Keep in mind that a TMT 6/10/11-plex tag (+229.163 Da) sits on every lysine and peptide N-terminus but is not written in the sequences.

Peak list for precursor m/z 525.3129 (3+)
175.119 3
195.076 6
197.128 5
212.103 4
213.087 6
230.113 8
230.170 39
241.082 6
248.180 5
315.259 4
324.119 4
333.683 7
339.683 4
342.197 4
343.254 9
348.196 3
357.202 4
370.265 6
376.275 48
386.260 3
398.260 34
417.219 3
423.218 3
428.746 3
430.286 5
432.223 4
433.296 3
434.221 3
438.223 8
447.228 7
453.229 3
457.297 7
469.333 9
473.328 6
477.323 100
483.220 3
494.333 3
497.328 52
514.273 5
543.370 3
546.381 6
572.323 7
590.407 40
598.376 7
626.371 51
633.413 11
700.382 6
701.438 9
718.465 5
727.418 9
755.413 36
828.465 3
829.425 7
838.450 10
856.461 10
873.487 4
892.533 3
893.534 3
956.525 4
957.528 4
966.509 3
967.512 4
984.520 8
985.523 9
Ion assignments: y(1) +K 376.28 | y(2) +T 477.32 | y(3) +I 590.41 | y(4) +Q 718.47 | b(2) +PA 398.26 | b(3) +V 497.33 | b(4) +E 626.37 | b(5) +E 755.41 | b(6) +T 856.46 | b(7) +Q 984.52 | y(4)-NH3 701.44 | b(6)-H2O 838.45 | b(7)-H2O 966.51 | a(2) 370.27 | a(3) 469.33 | a(4) 598.38 | a(5) 727.42 | a(6) 828.47 | a(7) 956.53 | int. TQ-H2O 212.10 | int. TQ 230.11 | whole tag 230.17 | a(7) isotope 957.53 | b(7)-H2O isotope 967.51 | b(7) isotope 985.52
Best candidate: PAVEETQITK
Assignment confidence: 99%
Lower-ranked matches: nothing close
Formula: C64[13C]8H122N14[15N]2O22 | Monoisotopic mass: 1572.9129 Da | Error: +2.5 ppm | Share of listed intensity explained: 73% | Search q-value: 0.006 | Source protein: Tumor suppressor protein 101 (TSG101, Q9VVA7) | Position in protein: 2-11 | Species: Drosophila melanogaster

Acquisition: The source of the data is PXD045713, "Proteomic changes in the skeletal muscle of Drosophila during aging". Sample: Drosophila melanogaster. The sample: run type: fraction series; strain: w1118; material: thorax (skeletal muscle), male; mixed conditions: age 1 week and 8 weeks; fraction: 10. Protease: trypsin. Mass spectrometer: Orbitrap Fusion. Fragmentation method: HCD.